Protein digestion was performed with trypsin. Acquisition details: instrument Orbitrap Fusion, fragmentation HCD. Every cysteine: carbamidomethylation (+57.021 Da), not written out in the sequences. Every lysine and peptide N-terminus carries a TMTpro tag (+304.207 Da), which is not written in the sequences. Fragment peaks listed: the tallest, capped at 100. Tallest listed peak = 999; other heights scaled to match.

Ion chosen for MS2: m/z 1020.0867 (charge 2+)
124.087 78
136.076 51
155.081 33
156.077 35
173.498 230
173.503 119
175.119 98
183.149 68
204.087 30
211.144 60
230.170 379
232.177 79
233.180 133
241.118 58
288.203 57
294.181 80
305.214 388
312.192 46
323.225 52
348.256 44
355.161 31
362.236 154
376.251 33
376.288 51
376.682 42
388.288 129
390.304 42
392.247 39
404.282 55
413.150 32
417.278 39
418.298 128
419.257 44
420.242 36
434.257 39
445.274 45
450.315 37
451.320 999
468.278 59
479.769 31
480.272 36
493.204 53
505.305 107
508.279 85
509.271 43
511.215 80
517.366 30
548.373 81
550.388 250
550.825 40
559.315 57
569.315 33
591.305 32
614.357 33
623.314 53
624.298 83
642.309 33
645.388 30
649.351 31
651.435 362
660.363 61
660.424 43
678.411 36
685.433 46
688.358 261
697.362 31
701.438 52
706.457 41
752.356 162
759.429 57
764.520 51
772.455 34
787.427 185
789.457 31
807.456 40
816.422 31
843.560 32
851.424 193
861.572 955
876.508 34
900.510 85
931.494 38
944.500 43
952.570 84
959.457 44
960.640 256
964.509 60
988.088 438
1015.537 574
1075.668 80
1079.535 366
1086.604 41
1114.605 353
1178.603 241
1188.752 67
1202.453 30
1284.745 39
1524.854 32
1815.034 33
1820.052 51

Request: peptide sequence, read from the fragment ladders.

For the precursor at m/z 1020.0867 in charge state 2+, the neutral mass is 2038.159 Da.

y series, read from the C-terminus, starting from water plus a proton (19.018):
y1 451.320: +432.302 = K(+304.21)
y2 550.388: +99.068 = V
y3 651.435: +101.047 = T
y4 764.520: +113.085 = L/I
y5 861.572: +97.052 = P
y6 960.640: +99.068 = V
y7 1075.668: +115.028 = D
y8 1188.752: +113.084 = L/I
Remainder from the last y ion to MH+: 850.41 = a gap (residues unknown)

Beginning at a proton (1.007), read the b ions from the N-terminus:
b1 362.236: +361.229 = G with the terminal +304.21
b2 509.271: +147.035 = M(+15.99)
b3 623.314: +114.043 = N
b4 752.356: +129.042 = E
b5 851.424: +99.068 = V
b6 964.509: +113.085 = L/I
b7 1079.535: +115.026 = D
b8 1178.603: +99.068 = V

The spectrum matches GM(+15.99)NEVLDVPLTVK, whose calculated mass is 2038.163 Da. Note that the steps do not separate L from I.

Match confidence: confident
Annotated peaks:
- 294.18: int(PLT-H2O)
- 305.21: cleaved tag
- 312.19: int(PLT)
- 362.24: b1
- 445.27: b2-CH4SO
- 451.32: y1
- 509.27: b2
- 550.39: y2
- 559.32: b3-CH4SO
- 623.31: b3
- 651.44: y3
- 688.36: b4-CH4SO
- 752.36: b4
- 764.52: y4
- 787.43: b5-CH4SO
- 843.56: y5-H2O
- 851.42: b5
- 861.57: y5
- 900.51: b6-CH4SO
- 960.64: y6
- 964.51: b6
- 988.09: parent-CH4SO²⁺
- 1015.54: b7-CH4SO
- 1075.67: y7
- 1079.54: b7
- 1114.61: b8-CH4SO
- 1178.60: b8
- 1188.75: y8
- 1524.85: b12-CH4SO